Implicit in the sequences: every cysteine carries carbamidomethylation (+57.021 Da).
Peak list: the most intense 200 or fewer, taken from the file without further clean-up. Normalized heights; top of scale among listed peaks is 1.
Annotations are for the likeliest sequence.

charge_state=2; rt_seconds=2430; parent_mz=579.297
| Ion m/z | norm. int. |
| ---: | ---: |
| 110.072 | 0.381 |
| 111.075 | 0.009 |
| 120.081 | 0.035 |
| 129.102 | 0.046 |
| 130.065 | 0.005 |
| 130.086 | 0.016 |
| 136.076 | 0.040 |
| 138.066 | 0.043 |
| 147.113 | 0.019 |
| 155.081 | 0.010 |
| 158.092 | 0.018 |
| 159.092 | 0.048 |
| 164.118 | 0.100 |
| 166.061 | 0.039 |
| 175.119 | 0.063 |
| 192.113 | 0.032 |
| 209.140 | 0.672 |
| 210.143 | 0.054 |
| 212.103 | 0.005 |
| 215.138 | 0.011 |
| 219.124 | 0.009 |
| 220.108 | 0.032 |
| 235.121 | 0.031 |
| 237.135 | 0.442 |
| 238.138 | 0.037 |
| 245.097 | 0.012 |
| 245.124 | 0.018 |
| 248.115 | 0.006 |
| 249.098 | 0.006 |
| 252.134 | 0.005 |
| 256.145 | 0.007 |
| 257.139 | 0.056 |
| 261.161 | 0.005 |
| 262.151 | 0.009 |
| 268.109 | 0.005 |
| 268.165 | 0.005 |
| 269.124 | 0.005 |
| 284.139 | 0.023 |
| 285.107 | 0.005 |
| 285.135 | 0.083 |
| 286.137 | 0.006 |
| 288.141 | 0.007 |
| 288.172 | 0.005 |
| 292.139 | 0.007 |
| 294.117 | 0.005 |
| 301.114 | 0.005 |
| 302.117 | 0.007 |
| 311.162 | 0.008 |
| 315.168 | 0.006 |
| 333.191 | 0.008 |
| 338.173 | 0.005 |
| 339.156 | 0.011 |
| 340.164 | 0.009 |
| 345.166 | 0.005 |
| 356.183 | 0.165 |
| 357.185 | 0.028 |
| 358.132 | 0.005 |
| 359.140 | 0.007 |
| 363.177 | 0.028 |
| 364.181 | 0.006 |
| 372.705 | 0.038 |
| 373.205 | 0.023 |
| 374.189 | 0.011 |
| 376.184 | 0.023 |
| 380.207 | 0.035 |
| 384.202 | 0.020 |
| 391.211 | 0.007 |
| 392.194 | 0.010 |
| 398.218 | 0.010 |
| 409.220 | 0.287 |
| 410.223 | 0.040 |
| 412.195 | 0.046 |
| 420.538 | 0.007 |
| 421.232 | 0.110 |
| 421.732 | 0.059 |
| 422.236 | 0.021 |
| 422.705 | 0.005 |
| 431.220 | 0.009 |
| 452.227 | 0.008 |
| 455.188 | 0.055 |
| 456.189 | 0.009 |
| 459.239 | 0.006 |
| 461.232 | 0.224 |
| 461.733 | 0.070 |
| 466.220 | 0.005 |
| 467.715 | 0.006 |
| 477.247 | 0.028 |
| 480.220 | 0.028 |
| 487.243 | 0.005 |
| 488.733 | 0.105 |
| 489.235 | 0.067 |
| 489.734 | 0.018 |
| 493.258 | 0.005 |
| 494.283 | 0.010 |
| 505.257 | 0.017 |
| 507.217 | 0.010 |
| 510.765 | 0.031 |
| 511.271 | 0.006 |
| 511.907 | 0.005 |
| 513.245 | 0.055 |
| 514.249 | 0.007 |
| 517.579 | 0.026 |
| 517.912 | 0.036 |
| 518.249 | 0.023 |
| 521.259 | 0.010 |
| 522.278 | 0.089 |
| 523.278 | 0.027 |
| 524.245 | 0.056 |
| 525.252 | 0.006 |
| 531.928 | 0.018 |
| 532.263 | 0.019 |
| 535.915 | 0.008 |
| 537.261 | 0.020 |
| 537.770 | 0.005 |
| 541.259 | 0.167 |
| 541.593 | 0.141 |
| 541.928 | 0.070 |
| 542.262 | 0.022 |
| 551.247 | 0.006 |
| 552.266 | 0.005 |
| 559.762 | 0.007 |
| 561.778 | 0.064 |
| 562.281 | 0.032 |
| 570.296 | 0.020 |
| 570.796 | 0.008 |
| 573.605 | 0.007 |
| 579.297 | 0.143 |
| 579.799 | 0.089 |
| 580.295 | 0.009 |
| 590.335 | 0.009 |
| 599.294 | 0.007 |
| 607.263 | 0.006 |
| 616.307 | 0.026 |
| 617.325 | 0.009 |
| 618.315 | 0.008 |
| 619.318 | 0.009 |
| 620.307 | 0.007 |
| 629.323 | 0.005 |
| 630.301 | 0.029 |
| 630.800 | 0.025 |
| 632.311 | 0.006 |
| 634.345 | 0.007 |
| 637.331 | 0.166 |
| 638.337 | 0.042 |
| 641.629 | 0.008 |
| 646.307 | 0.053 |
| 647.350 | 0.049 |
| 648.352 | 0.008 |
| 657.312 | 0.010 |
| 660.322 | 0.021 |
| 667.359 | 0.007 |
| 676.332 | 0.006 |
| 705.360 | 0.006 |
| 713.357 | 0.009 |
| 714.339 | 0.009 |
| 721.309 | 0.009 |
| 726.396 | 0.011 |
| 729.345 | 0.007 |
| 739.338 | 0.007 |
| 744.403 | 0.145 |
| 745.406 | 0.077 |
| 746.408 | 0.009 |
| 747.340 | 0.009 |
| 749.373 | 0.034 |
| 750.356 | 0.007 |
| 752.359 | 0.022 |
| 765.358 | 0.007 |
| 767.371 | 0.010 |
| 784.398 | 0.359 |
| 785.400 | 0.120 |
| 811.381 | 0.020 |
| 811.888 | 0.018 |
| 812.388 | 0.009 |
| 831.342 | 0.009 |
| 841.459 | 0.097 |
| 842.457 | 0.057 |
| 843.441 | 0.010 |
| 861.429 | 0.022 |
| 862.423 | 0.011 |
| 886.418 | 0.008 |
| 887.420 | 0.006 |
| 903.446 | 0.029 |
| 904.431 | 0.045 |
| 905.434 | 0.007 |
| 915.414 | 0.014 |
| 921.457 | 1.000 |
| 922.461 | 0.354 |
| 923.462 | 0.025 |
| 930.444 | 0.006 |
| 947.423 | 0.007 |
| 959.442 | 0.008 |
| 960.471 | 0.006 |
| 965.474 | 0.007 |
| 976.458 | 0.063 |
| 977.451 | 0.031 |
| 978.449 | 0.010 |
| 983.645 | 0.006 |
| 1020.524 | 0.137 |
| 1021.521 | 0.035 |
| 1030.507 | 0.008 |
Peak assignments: y7 at 921.46, a2 at 209.14, b2 at 237.14, H immonium at 110.07, y6 at 784.40, y7 isotope at 922.46, y3 at 409.22, y7++ at 461.23, y5 at 637.33, b3-H2O at 356.18, parent++ at 579.30, y8 at 1020.52, y6 isotope at 785.40, parent++ isotope at 579.80, int HF at 285.14, y7++ isotope at 461.73, y1 at 175.12, int HF-CO at 257.14, y4 at 524.25, int HFLN[Deamidated] at 513.25, a2 isotope at 210.14, y7-NH3 at 904.43, y5 isotope at 638.34, y3 isotope at 410.22, b2 isotope at 238.14, y8 isotope at 1021.52, F immonium at 120.08, b6 at 749.37, y8++ at 510.77, y7-H2O at 903.45, b3-H2O isotope at 357.19, y7 2nd isotope at 923.46, int FLN[Deamidated] at 376.18, int VHF at 384.20, parent-H2O++ at 570.30, y1-NH3 at 158.09, y2-NH3 at 245.12, b3 at 374.19, b4 at 521.26, y3-NH3 at 392.19, y4-NH3 at 507.22, y6-NH3 at 767.37, int HFL at 398.22, y5-H2O at 619.32, parent++ 2nd isotope at 580.30, y2 at 262.15, b2-H2O at 219.12, H immonium isotope at 111.08, y7-H2O++ at 452.23, parent-H2O++ isotope at 570.80, y3-H2O at 391.21, y7-NH3 isotope at 905.43, y5-NH3 at 620.31, int HFLN[Deamidated] isotope at 514.25, b5 at 634.35, y8++ isotope at 511.27, y4 isotope at 525.25, int HF isotope at 286.14, int FL at 261.16
Interpretation: HVHFLN[Deamidated]FSR
ID confidence: almost certain, 99%
Formula: C54H76N16O13; Explained intensity: 63%; From protein: Uronyl 2-sulfotransferase (UST, Q9Y2C2); Position in protein: 168-176; Precursor neutral mass: 1156.579 Da; Stretches of unproven order: none

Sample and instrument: The analysed material came from Homo sapiens. Cleavage enzyme: trypsin. Fragmentation by HCD.